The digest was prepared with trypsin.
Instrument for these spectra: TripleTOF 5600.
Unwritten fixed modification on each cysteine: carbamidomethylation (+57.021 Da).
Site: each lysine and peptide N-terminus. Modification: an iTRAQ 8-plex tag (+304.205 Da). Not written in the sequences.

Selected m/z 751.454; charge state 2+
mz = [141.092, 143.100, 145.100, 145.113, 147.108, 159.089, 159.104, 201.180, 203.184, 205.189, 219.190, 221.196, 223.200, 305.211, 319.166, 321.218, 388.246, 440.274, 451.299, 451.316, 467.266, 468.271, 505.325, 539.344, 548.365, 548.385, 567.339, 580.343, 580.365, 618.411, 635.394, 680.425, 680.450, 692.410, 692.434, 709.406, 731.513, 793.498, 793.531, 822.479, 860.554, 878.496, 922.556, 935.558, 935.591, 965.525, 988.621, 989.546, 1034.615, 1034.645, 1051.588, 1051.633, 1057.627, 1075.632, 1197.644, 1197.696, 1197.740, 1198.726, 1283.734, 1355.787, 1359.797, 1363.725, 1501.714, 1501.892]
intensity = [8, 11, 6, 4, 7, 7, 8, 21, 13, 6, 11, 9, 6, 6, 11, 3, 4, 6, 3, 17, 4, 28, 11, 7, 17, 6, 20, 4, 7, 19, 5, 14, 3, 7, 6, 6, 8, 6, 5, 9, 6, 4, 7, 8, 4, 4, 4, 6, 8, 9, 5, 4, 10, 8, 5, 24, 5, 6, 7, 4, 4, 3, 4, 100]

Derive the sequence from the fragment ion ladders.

The precursor, m/z 751.454 with charge state 2+, has neutral mass 1500.893 Da.

y fragments, read from the C-terminus, starting with one water and one proton (19.018):
y1 451.316: +432.298 = K(+304.21)
y2 580.365: +129.049 = E
y3 709.406: +129.041 = E
y4 822.479: +113.073 = L/I
y5 935.558: +113.079 = L/I
y6 1034.645: +99.087 = V
Subtracting the last y ion from MH+: 467.26 = Y with the terminal +304.21

b fragments, read from the N-terminus, starting with one proton (1.007):
b1 468.271: +467.264 = Y with the terminal +304.21
b2 567.339: +99.068 = V
b3 680.425: +113.086 = L/I
b4 793.498: +113.073 = L/I
b5 922.556: +129.058 = E
b6 1051.588: +129.032 = E
Beyond the last b ion, up to the whole peptide (MH+, less water): 432.30 = K(+304.21)

YVLLEEK, calculated mass 1500.901 Da, is the peptide that was matched. The masses do not tell L from I, so that choice is not read from the ladders.

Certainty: 99%
Explained peaks: 451.316 = y1 +K | 580.365 = y2 +E | 709.406 = y3 +E | 822.479 = y4 +L | 935.558 = y5 +L | 1034.645 = y6 +V | 468.271 = b1 +Y | 567.339 = b2 +V | 680.425 = b3 +L | 793.498 = b4 +L | 922.556 = b5 +E | 1051.588 = b6 +E | 440.274 = a1 | 539.344 = a2 | 1501.892 = parent | 305.211 = whole tag